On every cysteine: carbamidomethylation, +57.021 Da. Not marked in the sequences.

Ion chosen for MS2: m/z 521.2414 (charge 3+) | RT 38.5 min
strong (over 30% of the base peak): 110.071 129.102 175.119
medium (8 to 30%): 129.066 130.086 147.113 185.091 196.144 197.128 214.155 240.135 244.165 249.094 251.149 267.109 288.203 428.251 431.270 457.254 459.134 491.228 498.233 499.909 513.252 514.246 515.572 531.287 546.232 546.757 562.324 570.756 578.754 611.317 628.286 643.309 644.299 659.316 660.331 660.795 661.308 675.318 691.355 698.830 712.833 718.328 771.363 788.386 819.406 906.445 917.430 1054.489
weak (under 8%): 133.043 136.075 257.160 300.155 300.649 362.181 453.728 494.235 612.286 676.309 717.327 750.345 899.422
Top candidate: M(ox)EELHSQEMQKR
Confidence in the match: 80%
Runners-up: RM(ox)EELHSQEMQK, probability 20%
The fragments do not clearly separate these candidates.
Labelled peaks, taking the likeliest candidate:
- 110.071: immonium H
- 175.119: y1
- 249.094: a2
- 431.270: y3
- 453.728: y7^2
- 499.909: precursor-CH4SO^3
- 513.252: y8-H2O^2
- 515.572: precursor-NH3^3
- 643.309: y10^2
- 691.355: y5
- 698.830: y11-H2O^2
- 819.406: y6
- 906.445: y7

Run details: The origin of the sample is Mus musculus. Peptides were produced with trypsin as the protease. Acquisition details: instrument Orbitrap Exploris 480, fragmentation HCD.